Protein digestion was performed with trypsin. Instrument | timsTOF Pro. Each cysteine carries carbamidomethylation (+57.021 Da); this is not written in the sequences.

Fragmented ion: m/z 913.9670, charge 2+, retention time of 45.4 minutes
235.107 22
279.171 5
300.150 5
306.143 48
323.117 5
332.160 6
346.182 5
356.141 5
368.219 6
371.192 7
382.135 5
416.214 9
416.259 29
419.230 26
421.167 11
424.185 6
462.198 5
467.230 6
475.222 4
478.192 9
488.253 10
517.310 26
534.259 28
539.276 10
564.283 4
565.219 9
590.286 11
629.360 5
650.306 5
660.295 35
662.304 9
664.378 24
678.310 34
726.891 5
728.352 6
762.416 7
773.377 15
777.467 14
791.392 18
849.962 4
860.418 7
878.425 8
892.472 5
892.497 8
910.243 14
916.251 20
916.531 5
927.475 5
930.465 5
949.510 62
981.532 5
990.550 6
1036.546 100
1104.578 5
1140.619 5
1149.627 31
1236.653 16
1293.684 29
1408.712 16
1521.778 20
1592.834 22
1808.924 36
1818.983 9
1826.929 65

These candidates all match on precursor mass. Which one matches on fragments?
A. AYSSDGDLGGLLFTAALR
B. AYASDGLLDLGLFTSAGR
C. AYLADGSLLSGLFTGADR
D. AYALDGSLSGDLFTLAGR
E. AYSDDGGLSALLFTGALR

AYALDGSLSGDLFTLAGR, option D. Matched b and y ions by option: 2 for A, 9 for B, 11 for C, 20 for D and 6 for E.

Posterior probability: 0.99
Annotated peaks: 235.107 b2; 306.143 b3; 416.259 y4; 419.230 b4; 517.310 y5; 534.259 b5; 660.295 b7-H2O; 664.378 y6; 678.310 b7; 773.377 b8-H2O; 777.467 y7; 791.392 b8; 860.418 b9-H2O; 878.425 b9; 892.497 y8; 949.510 y9; 1036.546 y10; 1149.627 y11; 1236.653 y12; 1293.684 y13; 1408.712 y14; 1521.778 y15; 1592.834 y16; 1826.929 precursor